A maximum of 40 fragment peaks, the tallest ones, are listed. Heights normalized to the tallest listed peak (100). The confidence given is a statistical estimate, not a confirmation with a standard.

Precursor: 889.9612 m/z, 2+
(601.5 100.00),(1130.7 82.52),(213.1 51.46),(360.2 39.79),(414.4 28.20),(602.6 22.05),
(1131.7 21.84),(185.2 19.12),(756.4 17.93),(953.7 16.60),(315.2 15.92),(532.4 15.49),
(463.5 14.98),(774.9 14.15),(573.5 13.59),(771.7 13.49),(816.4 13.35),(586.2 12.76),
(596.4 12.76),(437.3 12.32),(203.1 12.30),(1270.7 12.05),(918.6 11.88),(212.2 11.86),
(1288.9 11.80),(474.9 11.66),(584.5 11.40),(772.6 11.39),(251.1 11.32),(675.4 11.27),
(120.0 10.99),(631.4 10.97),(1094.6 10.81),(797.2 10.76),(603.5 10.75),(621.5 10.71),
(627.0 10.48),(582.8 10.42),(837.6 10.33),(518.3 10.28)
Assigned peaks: F immonium at 120.0; a2 at 185.2; b2 at 213.1; b3 at 360.2; a4 at 463.5; y5-NH3 at 584.5; y5 at 601.5; y5 isotope at 602.6; a6 at 621.5; b6-H2O at 631.4; y7 at 771.7; y8 at 918.6; y10 at 1130.7; y10 isotope at 1131.7; y12-H2O at 1270.7; y12 at 1288.9
Interpretation: IVFMGTPDFAVPTLDR
How sure: 90%
Molecular formula: C82H127N19O23S | Calculated monoisotopic mass: 1777.9073 Da | Mass error: +0.3 ppm | Bonds covered: 7 of 15 | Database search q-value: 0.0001 | Neutral mass: 1777.908 Da | Stretches of unproven order: I1-V2, G5-T6, P7-D8, A10-V11, P12-R16

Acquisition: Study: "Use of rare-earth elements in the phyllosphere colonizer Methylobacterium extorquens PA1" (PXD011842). The analysed material came from Methylorubrum extorquens PA1. Cleaved with trypsin. Instrument: Orbitrap Fusion; fragmentation: HCD. Expect fragment mass errors of up to 0.5 m/z.